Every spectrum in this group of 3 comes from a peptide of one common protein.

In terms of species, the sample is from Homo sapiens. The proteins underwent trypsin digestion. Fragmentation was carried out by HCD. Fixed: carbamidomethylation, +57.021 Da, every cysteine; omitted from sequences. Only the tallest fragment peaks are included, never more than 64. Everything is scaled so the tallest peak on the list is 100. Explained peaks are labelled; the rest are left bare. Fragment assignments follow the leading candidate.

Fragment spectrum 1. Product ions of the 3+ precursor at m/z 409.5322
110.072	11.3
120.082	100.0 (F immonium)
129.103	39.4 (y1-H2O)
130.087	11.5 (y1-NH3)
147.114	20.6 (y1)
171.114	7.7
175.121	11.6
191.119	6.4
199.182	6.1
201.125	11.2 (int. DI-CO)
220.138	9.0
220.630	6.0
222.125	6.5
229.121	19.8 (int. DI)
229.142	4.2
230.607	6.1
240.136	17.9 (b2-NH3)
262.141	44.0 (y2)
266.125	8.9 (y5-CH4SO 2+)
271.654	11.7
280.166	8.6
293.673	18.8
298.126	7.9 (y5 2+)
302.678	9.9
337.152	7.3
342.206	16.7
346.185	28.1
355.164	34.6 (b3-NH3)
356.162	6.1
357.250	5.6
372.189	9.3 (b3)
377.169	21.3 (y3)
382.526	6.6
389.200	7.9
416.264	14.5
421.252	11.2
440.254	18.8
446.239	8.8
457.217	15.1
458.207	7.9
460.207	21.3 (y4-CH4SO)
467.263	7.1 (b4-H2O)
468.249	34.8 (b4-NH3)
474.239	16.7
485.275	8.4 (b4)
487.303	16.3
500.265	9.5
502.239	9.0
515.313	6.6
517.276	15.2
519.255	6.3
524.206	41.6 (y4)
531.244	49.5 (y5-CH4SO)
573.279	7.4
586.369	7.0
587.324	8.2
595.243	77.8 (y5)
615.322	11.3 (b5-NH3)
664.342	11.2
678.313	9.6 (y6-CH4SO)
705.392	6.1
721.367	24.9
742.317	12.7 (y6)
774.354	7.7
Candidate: QKDIFAM[Oxidation]DDK
Match probability: 99%
Lower-ranked matches: none

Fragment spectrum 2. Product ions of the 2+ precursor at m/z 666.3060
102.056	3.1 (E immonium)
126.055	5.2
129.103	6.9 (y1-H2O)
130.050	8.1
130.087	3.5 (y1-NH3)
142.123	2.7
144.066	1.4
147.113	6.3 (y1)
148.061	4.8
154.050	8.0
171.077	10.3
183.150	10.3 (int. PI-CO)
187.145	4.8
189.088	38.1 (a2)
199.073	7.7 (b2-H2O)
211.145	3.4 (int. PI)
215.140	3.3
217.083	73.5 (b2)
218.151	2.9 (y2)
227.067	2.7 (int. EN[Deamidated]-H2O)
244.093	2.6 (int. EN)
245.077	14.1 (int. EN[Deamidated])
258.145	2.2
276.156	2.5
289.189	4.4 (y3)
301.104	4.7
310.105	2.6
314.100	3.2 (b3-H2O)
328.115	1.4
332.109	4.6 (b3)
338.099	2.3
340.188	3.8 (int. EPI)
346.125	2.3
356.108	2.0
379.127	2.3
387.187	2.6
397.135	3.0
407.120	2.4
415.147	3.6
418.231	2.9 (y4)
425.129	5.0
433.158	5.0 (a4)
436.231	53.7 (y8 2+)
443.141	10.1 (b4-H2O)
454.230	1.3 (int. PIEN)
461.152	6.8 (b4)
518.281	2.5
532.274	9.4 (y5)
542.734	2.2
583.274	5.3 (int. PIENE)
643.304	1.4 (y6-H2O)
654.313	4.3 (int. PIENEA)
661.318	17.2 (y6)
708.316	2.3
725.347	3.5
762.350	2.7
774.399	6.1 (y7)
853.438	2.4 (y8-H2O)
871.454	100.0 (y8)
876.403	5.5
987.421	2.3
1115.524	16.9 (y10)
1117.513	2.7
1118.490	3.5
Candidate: SEN[Deamidated]EPIENEAAK
Match probability: 99%
Lower-ranked matches: none

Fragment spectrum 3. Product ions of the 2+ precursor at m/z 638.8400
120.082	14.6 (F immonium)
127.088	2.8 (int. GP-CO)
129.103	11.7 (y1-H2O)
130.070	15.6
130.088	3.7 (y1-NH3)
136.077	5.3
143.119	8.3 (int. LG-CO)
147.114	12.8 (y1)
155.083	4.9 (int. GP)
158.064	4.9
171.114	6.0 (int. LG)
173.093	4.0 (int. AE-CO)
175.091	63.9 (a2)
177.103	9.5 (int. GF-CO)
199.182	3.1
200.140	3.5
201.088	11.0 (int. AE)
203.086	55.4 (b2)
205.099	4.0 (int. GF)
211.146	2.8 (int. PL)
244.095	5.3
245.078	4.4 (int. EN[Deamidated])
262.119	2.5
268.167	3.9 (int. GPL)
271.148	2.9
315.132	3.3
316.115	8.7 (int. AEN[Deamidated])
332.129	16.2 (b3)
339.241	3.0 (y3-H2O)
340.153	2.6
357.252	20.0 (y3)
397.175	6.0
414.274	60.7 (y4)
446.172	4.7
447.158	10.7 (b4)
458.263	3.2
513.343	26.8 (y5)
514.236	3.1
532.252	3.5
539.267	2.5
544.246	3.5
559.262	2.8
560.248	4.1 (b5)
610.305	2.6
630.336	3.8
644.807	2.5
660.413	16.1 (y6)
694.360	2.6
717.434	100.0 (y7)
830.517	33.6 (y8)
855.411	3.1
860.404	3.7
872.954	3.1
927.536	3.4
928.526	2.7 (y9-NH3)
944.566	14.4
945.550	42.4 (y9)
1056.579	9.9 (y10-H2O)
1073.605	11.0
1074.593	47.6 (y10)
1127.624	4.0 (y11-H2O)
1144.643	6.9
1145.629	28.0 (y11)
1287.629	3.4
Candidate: MAEN[Deamidated]LGFVGPLK
Match probability: 99%
Lower-ranked matches: none

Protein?
Succinate--CoA ligase [GDP-forming] subunit beta, mitochondrial (SUCLG2, Q96I99).

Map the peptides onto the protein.
MAENLGFVGPLK (207-218), QKDIFAMDDK (270-279), SENEPIENEAAK (280-291).

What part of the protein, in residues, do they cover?
They account for 34 of the protein's 432 residues (8%).